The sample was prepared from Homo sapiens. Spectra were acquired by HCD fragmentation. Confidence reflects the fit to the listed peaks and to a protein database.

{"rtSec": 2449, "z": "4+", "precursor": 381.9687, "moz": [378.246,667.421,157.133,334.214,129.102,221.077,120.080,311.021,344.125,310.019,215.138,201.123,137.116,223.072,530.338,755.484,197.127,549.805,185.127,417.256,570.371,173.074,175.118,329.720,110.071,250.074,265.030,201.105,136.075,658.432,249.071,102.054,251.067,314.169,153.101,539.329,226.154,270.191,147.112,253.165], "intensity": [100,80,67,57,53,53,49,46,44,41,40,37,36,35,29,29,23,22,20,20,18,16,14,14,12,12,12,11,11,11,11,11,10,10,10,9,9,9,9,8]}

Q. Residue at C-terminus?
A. R = arginine.

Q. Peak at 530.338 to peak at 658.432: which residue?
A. The match is lysine (K): gap 128.094, residue mass 128.095.

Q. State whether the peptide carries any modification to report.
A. Nope.

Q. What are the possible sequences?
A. {"AIELPMDPKLNKR": "almost certain"}

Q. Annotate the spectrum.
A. 102.05 [imm E] | 157.13 [a2] | 175.12 [y1] | 185.13 [b2] | 314.17 [b3] | 329.72 [y5^2] | 344.13 [internal PMD] | 378.25 [y6^2] | 417.26 [y3] | 530.34 [y4] | 549.81 [y9^2] | 658.43 [y5] | 755.48 [y6]

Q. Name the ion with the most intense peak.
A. The ion y6^2 gives the peak at m/z 378.246; it corresponds to the last 6 residues (PKLNKR), charge 2+.